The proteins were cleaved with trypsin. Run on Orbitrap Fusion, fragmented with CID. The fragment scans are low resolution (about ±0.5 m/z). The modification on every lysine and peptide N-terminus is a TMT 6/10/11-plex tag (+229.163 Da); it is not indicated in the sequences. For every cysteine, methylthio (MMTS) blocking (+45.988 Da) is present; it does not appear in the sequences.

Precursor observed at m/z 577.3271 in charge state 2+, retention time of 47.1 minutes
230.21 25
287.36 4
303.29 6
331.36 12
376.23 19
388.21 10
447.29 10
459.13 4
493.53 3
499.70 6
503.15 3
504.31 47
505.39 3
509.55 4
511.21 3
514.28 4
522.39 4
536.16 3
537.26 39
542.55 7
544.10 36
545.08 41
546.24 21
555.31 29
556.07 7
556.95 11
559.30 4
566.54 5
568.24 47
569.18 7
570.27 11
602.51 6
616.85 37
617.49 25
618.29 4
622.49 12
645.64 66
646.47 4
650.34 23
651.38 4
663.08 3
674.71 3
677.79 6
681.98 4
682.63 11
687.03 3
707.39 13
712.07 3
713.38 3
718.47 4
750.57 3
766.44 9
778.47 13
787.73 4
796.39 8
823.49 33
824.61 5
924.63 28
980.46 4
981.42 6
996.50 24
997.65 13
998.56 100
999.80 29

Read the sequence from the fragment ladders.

A precursor at m/z 577.3271 with charge 2+ means a neutral mass of 1152.640 Da.

With water plus a proton (19.018) as the starting point, the y ladder from the C-terminus reads:
y1 376.23: +357.21 = K(+229.16)
y2 447.29: +71.06 = A
y3 504.31: +57.02 = G
y4 617.49: +113.18 = L/I
y5 766.44: +148.95 = C(+45.99)
y6 823.49: +57.05 = G
Remaining mass between the last y ion and MH+: 330.16 = T with the terminal +229.16

b ladder, starting at 1.007 for a proton, read from the N-terminus:
b1 331.36: +330.35 = T with the terminal +229.16
b2 388.21: +56.85 = G
b3 537.26: +149.05 = C(+45.99)
b4 650.34: +113.08 = L/I
b5 707.39: +57.05 = G
b6 778.47: +71.08 = A
From the last b ion up to MH+ less water: 357.17 = K(+229.16)

The peptide matched here is TGCIGAK; its mass is calculated as 1152.640 Da. The ladders do not distinguish L from I.

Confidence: almost certain, 99%
Interpreted peaks: [(376.23, "y1"), (447.29, "y2"), (504.31, "y3"), (617.49, "y4"), (766.44, "y5"), (823.49, "y6"), (331.36, "b1"), (388.21, "b2"), (537.26, "b3"), (650.34, "b4"), (707.39, "b5"), (778.47, "b6"), (303.29, "a1"), (568.24, "p-18^2"), (505.39, "y3 M+1"), (651.38, "b4 M+1"), (824.61, "y6 M+1")]